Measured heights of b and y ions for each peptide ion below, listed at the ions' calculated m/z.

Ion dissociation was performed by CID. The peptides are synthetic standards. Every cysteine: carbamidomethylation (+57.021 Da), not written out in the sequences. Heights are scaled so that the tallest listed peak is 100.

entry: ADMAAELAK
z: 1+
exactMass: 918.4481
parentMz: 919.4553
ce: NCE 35
masses: [318.112,331.234,389.149,460.186,531.314,589.229,602.351,702.313,733.391,773.350,848.418]
heights: [3,19,5,24,15,32,8,45,100,26,2]
annotation: ["b(3)","y(3)","b(4)","b(5)","y(5)","b(6)","y(6)","b(7)","y(7)","b(8)","y(8)"]

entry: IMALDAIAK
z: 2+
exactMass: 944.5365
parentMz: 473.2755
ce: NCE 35
masses: [218.150,245.132,316.169,402.271,416.733,429.253,517.298,630.382,701.419,832.460]
heights: [2,23,6,2,2,2,5,10,100,8]
annotation: ["y(2)","b(2)","b(3)","y(4)","y(8)++","b(4)","y(5)","y(6)","y(7)","y(8)"]

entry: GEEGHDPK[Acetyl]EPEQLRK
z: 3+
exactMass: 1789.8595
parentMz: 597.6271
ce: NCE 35
masses: [187.071,303.214,316.114,373.135,385.730,416.298,446.693,450.251,510.194,511.215,535.304,544.357,559.741,583.830,624.262,625.221,641.344,673.399,688.292,709.873,722.274,738.384,744.834,770.452,802.905,822.884,892.380,899.495,1021.422,1166.653]
heights: [4,2,3,1,65,5,7,4,9,10,23,16,3,100,4,43,12,7,4,14,3,30,1,62,25,11,8,8,29,4]
annotation: ["b(2)","y(2)","b(3)","b(4)","y(6)++","y(3)","b(8)++","y(7)++","b(5)","b(9)++","y(8)++","y(4)","b(10)++","y(9)++","b(11)++","b(6)","y(10)++","y(5)","b(12)++","y(11)++","b(7)","y(12)++","b(13)++","y(6)","y(13)++","b(14)++","b(8)","y(7)","b(9)","y(9)"]

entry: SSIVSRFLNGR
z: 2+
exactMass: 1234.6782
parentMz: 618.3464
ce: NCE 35
masses: [175.119,232.140,288.155,315.682,346.183,381.722,387.224,389.216,425.238,445.758,459.267,474.256,474.772,502.780,531.314,574.830,606.336,630.357,762.437,777.425,849.469,890.509,948.537,1004.552,1061.574]
heights: [4,11,26,2,26,13,17,28,38,2,34,4,17,2,32,17,100,28,4,19,9,51,13,34,51]
annotation: ["y(1)","y(2)","b(3)","b(6)++","y(3)","y(6)++","b(4)","b(7)++","y(7)++","b(8)++","y(4)","b(5)","y(8)++","b(9)++","y(9)++","y(10)++","y(5)","b(6)","y(6)","b(7)","y(7)","b(8)","y(8)","b(9)","b(10)"]

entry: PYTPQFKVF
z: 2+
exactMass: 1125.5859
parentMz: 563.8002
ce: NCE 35
masses: [166.086,261.123,265.155,362.171,383.218,393.250,431.727,433.742,481.261,515.274,540.318,587.282,668.377,734.351,765.429,862.446,866.477,961.514,1029.540]
heights: [6,35,20,56,8,9,9,9,79,3,12,5,3,12,100,23,55,12,3]
annotation: ["y(1)","b(2)","y(2)","b(3)","y(6)++","y(3)","b(7)++","y(7)++","b(8)++","y(8)++","y(4)","b(5)","y(5)","b(6)","y(6)","b(7)","y(7)","b(8)","y(8)"]

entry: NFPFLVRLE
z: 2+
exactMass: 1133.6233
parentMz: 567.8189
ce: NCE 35
masses: [261.145,262.119,359.171,388.737,417.246,437.750,494.292,506.240,510.797,516.314,619.324,629.398,718.392,776.466,873.519,874.493,987.577]
heights: [5,23,3,3,9,100,5,4,13,12,5,3,5,4,77,27,3]
annotation: ["y(2)","b(2)","b(3)","y(6)++","y(3)","b(7)++","b(8)++","b(4)","y(8)++","y(4)","b(5)","y(5)","b(6)","y(6)","y(7)","b(7)","b(8)"]

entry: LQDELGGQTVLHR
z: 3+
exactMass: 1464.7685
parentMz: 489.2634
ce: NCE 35
masses: [175.119,242.150,312.178,313.193,357.177,405.733,425.262,434.243,524.330,555.307,599.304,612.820,625.378,676.849,867.480]
heights: [2,17,4,2,4,2,11,11,5,6,2,100,5,20,2]
annotation: ["y(1)","b(2)","y(2)","y(5)++","b(3)","y(7)++","y(3)","y(8)++","y(4)","y(10)++","b(5)","y(11)++","y(5)","y(12)++","y(8)"]

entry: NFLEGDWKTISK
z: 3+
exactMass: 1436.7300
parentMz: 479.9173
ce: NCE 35
masses: [147.113,224.642,234.145,262.119,288.689,347.229,381.729,439.243,448.277,467.753,495.738,504.245,532.275,546.261,561.267,576.372,588.817,602.803,646.320,662.351,862.373,877.478,990.468,1091.516]
heights: [6,2,51,13,1,21,7,100,95,25,15,2,15,5,10,6,3,4,71,23,1,3,1,3]
annotation: ["y(1)","y(4)++","y(2)","b(2)","y(5)++","y(3)","y(6)++","y(7)++","y(4)","y(8)++","b(8)++","b(4)","y(9)++","b(9)++","b(5)","y(5)","y(10)++","b(10)++","b(11)++","y(11)++","b(7)","y(7)","b(8)","b(9)"]

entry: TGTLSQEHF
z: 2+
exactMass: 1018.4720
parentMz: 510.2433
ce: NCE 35
masses: [166.086,260.124,303.145,373.208,427.704,431.209,432.188,460.240,560.246,647.278,760.362,854.400,861.410]
heights: [24,14,5,10,19,33,14,5,19,100,43,5,19]
annotation: ["y(1)","b(3)","y(2)","b(4)","b(8)++","y(7)++","y(3)","b(5)","y(4)","y(5)","y(6)","b(8)","y(7)"]

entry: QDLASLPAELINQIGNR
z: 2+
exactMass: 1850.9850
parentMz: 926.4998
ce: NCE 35
masses: [346.183,357.177,428.214,459.267,515.246,587.326,612.838,628.330,669.380,701.369,804.957,814.453,1038.547,1056.580,1127.617,1151.631,1224.670,1265.674,1337.754,1393.732,1424.786,1495.823,1506.816]
heights: [5,3,2,4,3,3,3,9,1,16,2,7,1,4,2,2,100,1,9,1,7,3,2]
annotation: ["y(3)","b(3)","b(4)","y(4)","b(5)","y(5)","y(11)++","b(6)","y(12)++","y(6)","y(15)++","y(7)","b(10)","y(9)","y(10)","b(11)","y(11)","b(12)","y(12)","b(13)","y(13)","y(14)","b(14)"]

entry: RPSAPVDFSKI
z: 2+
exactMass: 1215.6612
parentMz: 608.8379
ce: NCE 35
masses: [254.161,255.145,260.197,304.679,341.193,347.229,354.700,362.193,403.226,412.230,435.727,438.745,479.243,482.261,494.297,509.283,530.787,543.291,708.393,723.378,805.445,870.447,876.483,957.479,963.515,1060.567,1085.574]
heights: [9,2,13,2,4,9,2,2,1,15,6,4,18,6,40,11,12,35,4,95,14,56,5,100,8,7,7]
annotation: ["b(2)","b(5)++","y(2)","b(6)++","b(3)","y(3)","y(6)++","b(7)++","y(7)++","b(4)","b(8)++","y(8)++","b(9)++","y(9)++","y(4)","b(5)","y(10)++","b(10)++","y(6)","b(7)","y(7)","b(8)","y(8)","b(9)","y(9)","y(10)","b(10)"]